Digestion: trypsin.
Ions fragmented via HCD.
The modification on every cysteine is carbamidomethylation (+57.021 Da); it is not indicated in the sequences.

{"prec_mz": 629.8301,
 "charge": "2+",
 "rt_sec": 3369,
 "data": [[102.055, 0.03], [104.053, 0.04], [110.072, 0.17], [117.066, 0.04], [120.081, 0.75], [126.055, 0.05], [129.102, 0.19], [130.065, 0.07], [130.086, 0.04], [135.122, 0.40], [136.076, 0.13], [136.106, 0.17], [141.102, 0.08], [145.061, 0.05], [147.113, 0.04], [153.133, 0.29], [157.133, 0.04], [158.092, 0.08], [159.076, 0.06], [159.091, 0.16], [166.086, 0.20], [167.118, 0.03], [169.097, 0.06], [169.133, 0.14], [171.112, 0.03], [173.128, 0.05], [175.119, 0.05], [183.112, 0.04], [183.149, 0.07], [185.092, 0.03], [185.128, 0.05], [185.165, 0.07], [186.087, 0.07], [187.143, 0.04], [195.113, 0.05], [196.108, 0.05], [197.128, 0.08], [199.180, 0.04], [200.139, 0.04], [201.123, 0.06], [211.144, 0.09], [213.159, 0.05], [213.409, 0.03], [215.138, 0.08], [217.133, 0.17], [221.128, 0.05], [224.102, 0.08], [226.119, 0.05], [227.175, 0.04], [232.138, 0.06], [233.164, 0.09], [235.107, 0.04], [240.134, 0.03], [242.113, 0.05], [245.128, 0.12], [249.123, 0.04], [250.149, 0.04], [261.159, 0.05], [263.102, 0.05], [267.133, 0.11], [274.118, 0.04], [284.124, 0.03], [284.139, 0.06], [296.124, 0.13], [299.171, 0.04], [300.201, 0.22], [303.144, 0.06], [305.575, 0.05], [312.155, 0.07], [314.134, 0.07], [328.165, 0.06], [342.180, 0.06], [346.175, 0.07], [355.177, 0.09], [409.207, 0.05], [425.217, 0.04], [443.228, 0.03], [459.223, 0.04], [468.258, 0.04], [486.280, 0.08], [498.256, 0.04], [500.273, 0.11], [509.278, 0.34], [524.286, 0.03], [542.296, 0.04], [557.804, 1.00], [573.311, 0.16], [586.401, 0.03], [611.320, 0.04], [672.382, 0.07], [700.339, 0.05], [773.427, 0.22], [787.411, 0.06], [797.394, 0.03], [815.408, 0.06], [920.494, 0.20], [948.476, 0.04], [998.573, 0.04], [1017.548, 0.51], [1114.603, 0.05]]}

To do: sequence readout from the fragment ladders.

The 2+ precursor ion, m/z 629.8301, has neutral mass 1257.646 Da.

y series, read from the C-terminus, starting from water plus a proton (19.018):
y1 153.133: +134.115 = K(+6.02)
y2 300.201: +147.068 = F
y3 486.280: +186.079 = W
y4 573.311: +87.031 = S
y5 672.382: +99.071 = V
y6 773.427: +101.045 = T
y7 920.494: +147.067 = F
y8 1017.548: +97.054 = P
y9 1114.603: +97.055 = P
Gap from the last y ion to MH+: 144.05 = maybe G + S; order not shown

b ladder from the N-terminus, baseline proton = 1.007:
b2 145.061: +144.054 = maybe G + S; order not shown
b3 242.113: +97.052 = P

Sequence with mass gaps: [gap 144.054]PPFTVSWFK(+6.02).

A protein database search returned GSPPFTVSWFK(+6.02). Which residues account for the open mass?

The gap of 144.054 is GS, calculated 144.053.
Calculated mass 1257.649 Da; observed 1257.646 Da.

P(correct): 99%
Identified fragments:
  117.066 a2
  120.081 F immonium
  135.122 y1-H2O
  136.106 y1-NH3
  145.061 b2
  153.133 y1
  159.091 W immonium
  167.118 int(PP-CO)
  173.128 int(TV-CO)
  183.112 int(TV-H2O)
  185.092 int(SP)
  195.113 int(PP)
  201.123 int(TV)
  217.133 int(PF-CO)
  221.128 int(FT-CO)
  224.102 b3-H2O
  242.113 b3
  245.128 int(PF)
  249.123 int(FT)
  274.118 int(SW)
  300.201 y2
  328.165 int(PFT-H2O)
  342.180 int(PPF)
  346.175 int(PFT)
  443.228 int(PPFT)
  486.280 y3
  500.273 y8-H2O^2+
  509.278 y8^2+
  542.296 int(PPFTV)
  557.804 y9^2+
  573.311 y4
  672.382 y5
  773.427 y6
  920.494 y7
  1017.548 y8
  1114.603 y9